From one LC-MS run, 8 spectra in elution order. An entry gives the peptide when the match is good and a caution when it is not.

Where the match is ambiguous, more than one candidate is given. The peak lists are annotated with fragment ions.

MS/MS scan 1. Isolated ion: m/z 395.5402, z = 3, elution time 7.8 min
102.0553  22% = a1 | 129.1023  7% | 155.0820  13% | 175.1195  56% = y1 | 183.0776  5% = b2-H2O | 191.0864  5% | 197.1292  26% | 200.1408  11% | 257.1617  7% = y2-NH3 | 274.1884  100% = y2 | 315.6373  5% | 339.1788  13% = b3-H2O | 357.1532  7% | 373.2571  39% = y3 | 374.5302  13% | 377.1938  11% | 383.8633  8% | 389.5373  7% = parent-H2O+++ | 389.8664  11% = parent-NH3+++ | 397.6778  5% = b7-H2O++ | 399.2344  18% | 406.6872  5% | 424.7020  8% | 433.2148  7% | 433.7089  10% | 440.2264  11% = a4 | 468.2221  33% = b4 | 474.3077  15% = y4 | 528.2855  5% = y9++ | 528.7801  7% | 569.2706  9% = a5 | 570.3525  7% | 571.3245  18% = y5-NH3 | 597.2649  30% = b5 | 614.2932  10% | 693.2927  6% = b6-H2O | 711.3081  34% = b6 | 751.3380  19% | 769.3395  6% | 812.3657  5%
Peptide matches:
1. EARE(-h2o)ENTVVR	uncertain
2. EAREE(-h2o)NTVVR	uncertain
These differ only in where the modification sits.

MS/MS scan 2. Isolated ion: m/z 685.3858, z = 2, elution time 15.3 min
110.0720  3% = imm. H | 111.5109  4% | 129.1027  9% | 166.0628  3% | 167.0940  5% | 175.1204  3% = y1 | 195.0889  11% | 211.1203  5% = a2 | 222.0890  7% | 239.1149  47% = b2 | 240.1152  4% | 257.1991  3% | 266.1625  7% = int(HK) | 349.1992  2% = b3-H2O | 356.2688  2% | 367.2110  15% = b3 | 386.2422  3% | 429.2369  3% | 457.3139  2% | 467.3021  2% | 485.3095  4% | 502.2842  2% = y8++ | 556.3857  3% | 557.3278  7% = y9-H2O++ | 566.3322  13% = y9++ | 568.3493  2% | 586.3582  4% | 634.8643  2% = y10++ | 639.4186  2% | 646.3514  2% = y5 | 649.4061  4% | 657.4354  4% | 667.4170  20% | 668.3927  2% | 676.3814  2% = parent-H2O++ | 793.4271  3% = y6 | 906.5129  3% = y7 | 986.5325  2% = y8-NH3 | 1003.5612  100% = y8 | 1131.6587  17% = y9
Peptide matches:
1. THKPLFQE(me)TVR	probable

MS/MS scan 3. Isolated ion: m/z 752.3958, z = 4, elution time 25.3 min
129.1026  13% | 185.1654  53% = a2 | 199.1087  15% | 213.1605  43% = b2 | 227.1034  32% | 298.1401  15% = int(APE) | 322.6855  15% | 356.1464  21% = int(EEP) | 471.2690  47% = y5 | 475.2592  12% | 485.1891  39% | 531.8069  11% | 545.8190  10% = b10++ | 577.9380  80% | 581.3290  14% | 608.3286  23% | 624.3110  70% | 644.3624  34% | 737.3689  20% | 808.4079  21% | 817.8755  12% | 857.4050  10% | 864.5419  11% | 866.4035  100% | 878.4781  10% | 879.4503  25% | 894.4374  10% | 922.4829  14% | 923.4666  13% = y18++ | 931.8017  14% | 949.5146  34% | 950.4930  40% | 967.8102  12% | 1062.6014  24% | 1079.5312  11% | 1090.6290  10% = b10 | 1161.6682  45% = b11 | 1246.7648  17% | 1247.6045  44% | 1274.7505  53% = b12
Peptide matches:
1. LVLVDRPAPEALPE(-h2o)EEPAEAAAERPAGAR	outside chance
2. LVLVDRPAPEALPEE(-h2o)EPAEAAAERPAGAR	outside chance
3. LVLVDRPAPEALPEEE(-h2o)PAEAAAERPAGAR	outside chance
4. LVLVDRPAPEALPEEEPAE(-h2o)AAAERPAGAR	outside chance
These differ only in where the modification sits.

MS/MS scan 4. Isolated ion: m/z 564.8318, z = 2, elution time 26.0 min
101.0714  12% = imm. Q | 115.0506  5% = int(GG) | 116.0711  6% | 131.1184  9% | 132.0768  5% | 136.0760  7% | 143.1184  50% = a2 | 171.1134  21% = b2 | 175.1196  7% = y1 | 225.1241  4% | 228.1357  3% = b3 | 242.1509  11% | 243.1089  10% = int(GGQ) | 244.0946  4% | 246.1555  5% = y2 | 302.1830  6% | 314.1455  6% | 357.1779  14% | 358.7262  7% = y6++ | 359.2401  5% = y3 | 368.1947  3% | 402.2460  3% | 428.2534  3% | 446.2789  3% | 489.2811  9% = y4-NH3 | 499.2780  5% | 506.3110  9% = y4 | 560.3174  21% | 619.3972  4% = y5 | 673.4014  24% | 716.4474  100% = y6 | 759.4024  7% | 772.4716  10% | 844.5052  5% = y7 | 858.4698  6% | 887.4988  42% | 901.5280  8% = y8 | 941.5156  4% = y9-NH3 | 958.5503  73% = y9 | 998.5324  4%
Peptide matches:
1. AVGGQPLFIAR	secure

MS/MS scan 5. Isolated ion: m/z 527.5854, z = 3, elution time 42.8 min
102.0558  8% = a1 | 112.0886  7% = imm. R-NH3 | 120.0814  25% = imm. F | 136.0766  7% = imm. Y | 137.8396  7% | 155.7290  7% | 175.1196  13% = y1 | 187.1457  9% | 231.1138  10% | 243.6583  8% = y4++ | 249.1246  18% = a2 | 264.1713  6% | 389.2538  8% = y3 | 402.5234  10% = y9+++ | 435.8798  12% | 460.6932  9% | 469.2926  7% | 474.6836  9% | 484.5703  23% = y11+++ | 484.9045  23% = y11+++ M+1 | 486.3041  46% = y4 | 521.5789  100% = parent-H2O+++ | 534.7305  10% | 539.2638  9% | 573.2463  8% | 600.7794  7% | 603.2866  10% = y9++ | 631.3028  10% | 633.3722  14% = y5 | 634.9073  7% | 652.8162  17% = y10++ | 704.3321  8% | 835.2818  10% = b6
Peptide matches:
1. EFVEEYIFPTLR, carrying a calcium ion in place of two protons (+37.947 Da) at an undetermined site	probable

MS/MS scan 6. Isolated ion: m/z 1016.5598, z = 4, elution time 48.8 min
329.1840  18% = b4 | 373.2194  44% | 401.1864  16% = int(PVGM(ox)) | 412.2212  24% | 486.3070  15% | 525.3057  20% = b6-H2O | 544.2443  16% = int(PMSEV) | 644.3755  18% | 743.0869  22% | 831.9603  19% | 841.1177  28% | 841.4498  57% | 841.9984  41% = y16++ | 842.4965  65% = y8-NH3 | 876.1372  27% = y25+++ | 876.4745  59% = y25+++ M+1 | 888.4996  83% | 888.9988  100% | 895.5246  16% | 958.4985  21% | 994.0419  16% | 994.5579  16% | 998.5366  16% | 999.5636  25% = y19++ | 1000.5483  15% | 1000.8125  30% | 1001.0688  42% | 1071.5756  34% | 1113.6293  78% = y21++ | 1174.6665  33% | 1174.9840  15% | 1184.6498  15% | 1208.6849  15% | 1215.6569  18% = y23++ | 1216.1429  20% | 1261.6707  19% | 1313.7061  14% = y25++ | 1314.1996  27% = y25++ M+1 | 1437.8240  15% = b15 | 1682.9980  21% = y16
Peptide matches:
1. ISGALTPVLKELGASPVGM(ox)PMSEVPE(me)ALQTGIIKGLVSSR	outside chance
2. ISGALTPVLKELGASPVGM(ox)PMSEVPEALQTGIIK(me)GLVSSR	outside chance
These differ only in where the modification sits.

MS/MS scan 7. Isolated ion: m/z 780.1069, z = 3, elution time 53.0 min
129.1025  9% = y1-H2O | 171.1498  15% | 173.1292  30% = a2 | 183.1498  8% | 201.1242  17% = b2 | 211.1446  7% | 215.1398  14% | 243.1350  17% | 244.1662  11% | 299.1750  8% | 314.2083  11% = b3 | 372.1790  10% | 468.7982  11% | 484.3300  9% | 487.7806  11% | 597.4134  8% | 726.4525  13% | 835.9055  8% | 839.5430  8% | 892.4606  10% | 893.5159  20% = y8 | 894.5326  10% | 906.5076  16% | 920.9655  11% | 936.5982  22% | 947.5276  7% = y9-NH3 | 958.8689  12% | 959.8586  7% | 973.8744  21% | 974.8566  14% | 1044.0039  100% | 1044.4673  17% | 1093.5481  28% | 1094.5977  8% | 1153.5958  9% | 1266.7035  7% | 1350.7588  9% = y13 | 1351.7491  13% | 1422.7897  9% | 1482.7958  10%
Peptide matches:
1. SIIMLNALMGSIEAPGGLFFKK isolated at M+1	uncertain

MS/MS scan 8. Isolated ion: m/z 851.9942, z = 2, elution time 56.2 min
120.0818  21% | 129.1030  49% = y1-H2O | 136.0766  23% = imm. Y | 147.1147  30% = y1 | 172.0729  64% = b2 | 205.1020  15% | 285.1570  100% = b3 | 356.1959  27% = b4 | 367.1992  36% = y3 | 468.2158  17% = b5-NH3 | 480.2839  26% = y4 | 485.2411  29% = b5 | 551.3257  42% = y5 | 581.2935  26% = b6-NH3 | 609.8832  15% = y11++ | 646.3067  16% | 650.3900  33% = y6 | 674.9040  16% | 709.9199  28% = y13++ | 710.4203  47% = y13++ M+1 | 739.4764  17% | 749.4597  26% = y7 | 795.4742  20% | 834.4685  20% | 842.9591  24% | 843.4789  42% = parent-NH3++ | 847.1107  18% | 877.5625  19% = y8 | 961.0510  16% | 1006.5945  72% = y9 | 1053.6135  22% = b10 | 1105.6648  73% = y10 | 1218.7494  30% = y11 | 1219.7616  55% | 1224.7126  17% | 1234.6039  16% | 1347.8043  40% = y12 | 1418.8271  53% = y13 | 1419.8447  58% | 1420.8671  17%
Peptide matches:
1. NGLAELVEKVVALGYK	secure

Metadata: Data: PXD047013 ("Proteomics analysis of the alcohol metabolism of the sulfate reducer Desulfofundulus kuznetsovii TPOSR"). The analysed material came from Desulfofundulus sp. TPOSR. The sample: strain: TPOSR (DSM 110707); genome: GCF_011393055.1; material: cells; treatment: lactate (20 mM) as electron donor; time: mid-exponential phase. The peptides come from proteins digested with trypsin. Setup: Orbitrap Exploris 480, HCD.